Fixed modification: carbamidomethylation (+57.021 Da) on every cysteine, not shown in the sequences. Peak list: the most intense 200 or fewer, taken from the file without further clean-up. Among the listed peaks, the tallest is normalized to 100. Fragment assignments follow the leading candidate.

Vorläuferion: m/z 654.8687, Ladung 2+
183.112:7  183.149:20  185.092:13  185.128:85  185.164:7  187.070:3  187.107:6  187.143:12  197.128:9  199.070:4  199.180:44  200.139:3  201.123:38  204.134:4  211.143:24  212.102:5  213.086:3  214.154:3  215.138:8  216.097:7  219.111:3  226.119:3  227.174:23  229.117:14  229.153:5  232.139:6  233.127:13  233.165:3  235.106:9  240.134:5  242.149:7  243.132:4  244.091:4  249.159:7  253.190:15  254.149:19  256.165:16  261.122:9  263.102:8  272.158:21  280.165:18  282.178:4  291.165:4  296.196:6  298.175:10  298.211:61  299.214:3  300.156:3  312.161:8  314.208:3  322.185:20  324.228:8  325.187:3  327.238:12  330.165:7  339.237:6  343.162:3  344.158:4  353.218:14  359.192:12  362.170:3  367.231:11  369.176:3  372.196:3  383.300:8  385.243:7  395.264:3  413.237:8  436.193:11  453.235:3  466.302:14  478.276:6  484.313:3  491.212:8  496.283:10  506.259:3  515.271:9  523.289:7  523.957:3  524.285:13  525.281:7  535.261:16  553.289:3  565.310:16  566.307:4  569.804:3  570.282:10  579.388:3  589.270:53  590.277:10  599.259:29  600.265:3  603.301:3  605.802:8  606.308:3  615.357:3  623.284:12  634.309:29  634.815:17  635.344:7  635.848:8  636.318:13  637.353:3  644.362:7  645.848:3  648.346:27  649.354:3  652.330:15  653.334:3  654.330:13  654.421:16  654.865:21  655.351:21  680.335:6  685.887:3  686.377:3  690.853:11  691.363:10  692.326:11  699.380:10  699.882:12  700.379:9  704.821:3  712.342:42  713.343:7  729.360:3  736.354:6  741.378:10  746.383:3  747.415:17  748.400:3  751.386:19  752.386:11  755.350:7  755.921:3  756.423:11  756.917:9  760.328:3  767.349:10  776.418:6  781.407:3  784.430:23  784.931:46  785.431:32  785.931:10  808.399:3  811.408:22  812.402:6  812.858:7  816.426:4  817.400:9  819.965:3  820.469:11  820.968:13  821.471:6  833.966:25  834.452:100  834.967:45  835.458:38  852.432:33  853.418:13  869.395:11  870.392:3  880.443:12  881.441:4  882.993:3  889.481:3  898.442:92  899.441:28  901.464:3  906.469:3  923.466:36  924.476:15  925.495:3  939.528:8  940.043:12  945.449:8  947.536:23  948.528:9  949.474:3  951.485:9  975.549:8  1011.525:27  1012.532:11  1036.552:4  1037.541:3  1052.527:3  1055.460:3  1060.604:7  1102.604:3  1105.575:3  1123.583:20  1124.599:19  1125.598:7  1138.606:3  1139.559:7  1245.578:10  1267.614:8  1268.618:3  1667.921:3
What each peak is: 436.193 is y3 +NM[Oxidation]R | 599.259 is y4 +Y | 712.342 is y5 +L | 811.408 is y6 +V | 898.442 is y7 +S | 1011.525 is y8 +I | 185.128 is b2 +LA | 298.211 is b3 +L | 372.196 is y3-CH4SO | 535.261 is y4-CH4SO | 648.346 is y5-CH4SO | 747.415 is y6-CH4SO | 1060.604 is y9-CH4SO | 579.388 is b6-H2O | 654.865 is precursor++ | 296.196 is int. LIS-H2O | 314.208 is int. LIS | 385.243 is int. ALIS | 299.214 is b3 isotope | 600.265 is y4 isotope | 649.354 is y5-CH4SO isotope | 713.343 is y5 isotope | 899.441 is y7 isotope | 1012.532 is y8 isotope
Candidates: {"LALISVLYNM[Oxidation]R": "99%"}
Modified residues: oxidation on M10; Chemical formula: C59H101N15O16S; Theoretical neutral mass: 1307.7271 Da; Mass error: -3.3 ppm; Share of listed intensity explained: 23%; Cleavages seen: 7 of 10; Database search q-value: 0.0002; Protein: Eukaryotic translation initiation factor 3 subunit M (PTTT1_LOCUS25310, A0A8J9S7X9); Position in protein: 106-116; Protein's organism: Phaeodactylum tricornutum; Precursor neutral mass: 1307.723 Da; Stretches of unproven order: L1-A2, N9-R11
Probably co-isolated: IIIDTYGGWGAHGGGAFSGK, 3+, precursor 655.33. Ions: 204.134 is y2 | 227.174 is b2 | 291.165 is y3 | 680.335 is y8 | 776.418 is b7 | 945.449 is y11 | 1245.578 is y14

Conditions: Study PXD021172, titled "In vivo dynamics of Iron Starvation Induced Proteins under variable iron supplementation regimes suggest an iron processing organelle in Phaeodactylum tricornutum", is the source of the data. Sample species: Phaeodactylum tricornutum. Proteolysis: trypsin. The spectra were recorded on Q Exactive Plus.